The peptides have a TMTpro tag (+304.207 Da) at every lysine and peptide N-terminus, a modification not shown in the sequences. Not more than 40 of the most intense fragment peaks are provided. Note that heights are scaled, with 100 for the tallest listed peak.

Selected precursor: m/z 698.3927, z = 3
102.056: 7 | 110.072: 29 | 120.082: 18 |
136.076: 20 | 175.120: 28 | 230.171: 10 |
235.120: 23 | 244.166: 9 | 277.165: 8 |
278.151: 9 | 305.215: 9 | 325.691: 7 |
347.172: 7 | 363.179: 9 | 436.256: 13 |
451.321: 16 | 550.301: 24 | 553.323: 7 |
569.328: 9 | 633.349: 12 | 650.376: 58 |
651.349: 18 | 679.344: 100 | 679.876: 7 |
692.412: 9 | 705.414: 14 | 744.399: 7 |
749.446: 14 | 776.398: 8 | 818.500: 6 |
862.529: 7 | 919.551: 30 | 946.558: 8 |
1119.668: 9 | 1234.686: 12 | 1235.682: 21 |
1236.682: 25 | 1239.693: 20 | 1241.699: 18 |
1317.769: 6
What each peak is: {"E immonium": 102.056, "H immonium": 110.072, "y1": 175.120, "int PH": 235.120, "y4++": 277.165, "tag ion": 305.215, "y5++": 325.691, "int PHQ": 363.179, "b1": 436.256, "b2": 550.301, "y4": 553.323, "int PTSLGL": 569.328, "y5-NH3": 633.349, "y5": 650.376, "a3": 651.349, "b3": 679.344, "y6": 749.446, "b4": 776.398, "y7": 862.529, "y8": 919.551, "y10": 1119.668, "y12": 1317.769}
Best candidate: MNEPPTSLGLVPHQIR, very strong
Modified residues: only the fixed ones
Monoisotopic mass: 2092.1424 Da
Explained intensity: 65%
Cleavages seen: 11 of 15
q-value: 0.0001
From protein: Ubiquitin-like modifier-activating enzyme ATG7 (Atg7, Q9D906)
Measured neutral mass: 2092.156 Da
Residues whose order the peaks leave open: P5-T6, S7-L8, H13-I15
Likely co-fragmented peptide: TLGELQLYR (2+), giving y5 692.412, b4 705.414, b5 818.500, b6 946.558

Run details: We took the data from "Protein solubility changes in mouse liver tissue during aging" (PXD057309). The sample was prepared from Mus musculus. Peptides were produced with trypsin as the protease. Acquisition: HCD on Orbitrap Exploris 480.